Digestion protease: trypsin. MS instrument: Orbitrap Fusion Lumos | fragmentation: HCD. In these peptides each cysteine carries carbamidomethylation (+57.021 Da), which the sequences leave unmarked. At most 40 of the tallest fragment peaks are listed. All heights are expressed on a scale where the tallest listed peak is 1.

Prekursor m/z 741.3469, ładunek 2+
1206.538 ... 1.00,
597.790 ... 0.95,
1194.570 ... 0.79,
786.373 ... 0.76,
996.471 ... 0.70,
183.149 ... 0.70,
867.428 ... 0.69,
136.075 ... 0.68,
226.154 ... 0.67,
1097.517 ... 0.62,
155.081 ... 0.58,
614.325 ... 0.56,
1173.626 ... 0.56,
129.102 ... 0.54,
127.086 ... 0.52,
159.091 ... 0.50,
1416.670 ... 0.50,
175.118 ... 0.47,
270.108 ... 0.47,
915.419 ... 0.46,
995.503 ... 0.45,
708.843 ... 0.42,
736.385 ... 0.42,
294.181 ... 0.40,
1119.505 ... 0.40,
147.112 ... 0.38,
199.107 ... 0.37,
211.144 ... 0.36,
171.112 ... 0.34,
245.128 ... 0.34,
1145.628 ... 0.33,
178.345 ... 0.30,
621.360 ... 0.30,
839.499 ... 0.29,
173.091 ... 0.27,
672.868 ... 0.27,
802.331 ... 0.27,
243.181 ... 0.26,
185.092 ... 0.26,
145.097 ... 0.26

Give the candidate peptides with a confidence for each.
ATDPTEMDLDVFK
Confidence: high, 99%
Not ruled out: none

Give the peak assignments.
147.112 -> y1+ | 294.181 -> y2+ | 621.360 -> y5+ | 736.385 -> y6+ | 867.428 -> y7+ | 996.471 -> y8+ | 1097.517 -> y9+ | 1194.570 -> y10+ | 597.790 -> y10++ | 173.091 -> b2+ | 129.102 -> y1-H2O+ | 155.081 -> b2-H2O+ | 270.108 -> b3-H2O+ | 145.097 -> a2+

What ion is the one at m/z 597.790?
The ion y10++ gives the peak at m/z 597.790; it corresponds to the last 10 residues (PTEMDLDVFK), charge 2+.

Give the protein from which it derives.
Actin-depolymerizing factor 3 (ADF3, Q9ZSK4), residues 123 to 135; it is shared, with other genes numbering 1.

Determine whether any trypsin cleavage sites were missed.
It has none.